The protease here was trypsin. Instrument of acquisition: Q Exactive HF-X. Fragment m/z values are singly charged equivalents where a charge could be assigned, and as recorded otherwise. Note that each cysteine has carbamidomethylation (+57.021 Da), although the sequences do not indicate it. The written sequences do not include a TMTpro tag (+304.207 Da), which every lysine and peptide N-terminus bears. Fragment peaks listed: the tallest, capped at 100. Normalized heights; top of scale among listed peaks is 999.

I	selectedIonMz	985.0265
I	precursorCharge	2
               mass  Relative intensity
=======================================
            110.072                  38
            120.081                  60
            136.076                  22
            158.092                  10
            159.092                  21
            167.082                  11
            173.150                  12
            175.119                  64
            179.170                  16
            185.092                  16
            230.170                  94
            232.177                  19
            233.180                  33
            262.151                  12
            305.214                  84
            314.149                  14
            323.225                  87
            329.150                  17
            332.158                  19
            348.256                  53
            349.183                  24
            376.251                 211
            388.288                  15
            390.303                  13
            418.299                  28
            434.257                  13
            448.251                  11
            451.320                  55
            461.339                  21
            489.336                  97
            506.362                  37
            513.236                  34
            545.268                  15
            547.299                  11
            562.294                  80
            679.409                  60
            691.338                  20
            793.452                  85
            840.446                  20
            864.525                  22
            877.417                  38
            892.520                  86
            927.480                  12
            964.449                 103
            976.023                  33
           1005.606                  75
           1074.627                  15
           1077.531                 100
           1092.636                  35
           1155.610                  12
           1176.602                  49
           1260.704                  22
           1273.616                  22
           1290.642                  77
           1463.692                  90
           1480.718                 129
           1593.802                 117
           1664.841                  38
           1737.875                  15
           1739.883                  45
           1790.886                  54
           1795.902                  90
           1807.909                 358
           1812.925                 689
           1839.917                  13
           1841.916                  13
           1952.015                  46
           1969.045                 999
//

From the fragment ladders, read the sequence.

The precursor's neutral mass is 1968.038 Da, given m/z 985.0265 and charge 2+.

y series, read from the C-terminus, starting from water plus a proton (19.018):
y1 175.119: +156.101 = R
y2 262.151: +87.032 = S
y3 349.183: +87.032 = S
y4 448.251: +99.068 = V
y5 562.294: +114.043 = N
y6 691.338: +129.044 = E
y7 877.417: +186.079 = W
y8 964.449: +87.032 = S
y9 1077.531: +113.082 = L/I
y10 1176.602: +99.071 = V
y11 1290.642: +114.040 = N
y12 1480.718: +190.076 = W(+3.99)
y13 1593.802: +113.084 = L/I
Between the last y ion and the whole peptide (MH+): 375.24 = A with the terminal +304.21

The b-ion series, read from the N-terminus, with a start of 1.007 (one proton):
b1 376.251: +375.244 = A with the terminal +304.21
b2 489.336: +113.085 = L/I
b3 679.409: +190.073 = W(+3.99)
b4 793.452: +114.043 = N
b5 892.520: +99.068 = V
b6 1005.606: +113.086 = L/I
b7 1092.636: +87.030 = S

Result: AIW[+3.9949]NVISWENVSSR, 1968.039 Da (calculated). The ladders do not distinguish L from I.

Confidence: probable, 90%
Fragment assignments: y1-NH3 (158.092), imm W (159.092), y1 (175.119), y2 (262.151), cleaved tag (305.214), y3-NH3 (332.158), a1 (348.256), y3 (349.183), b1 (376.251), y4 (448.251), a2 (461.339), b2 (489.336), y5-NH3 (545.268), y5 (562.294), b3 (679.409), y6 (691.338), b4 (793.452), a5 (864.525), y7 (877.417), b5 (892.520), y8 (964.449), precursor-H2O^2+ (976.023), b6 (1005.606), b7-H2O (1074.627), y9 (1077.531), b7 (1092.636), y10 (1176.602), b8-H2O (1260.704), y11-NH3 (1273.616), y11 (1290.642), y12-NH3 (1463.692), y12 (1480.718), y13 (1593.802), precursor (1969.045)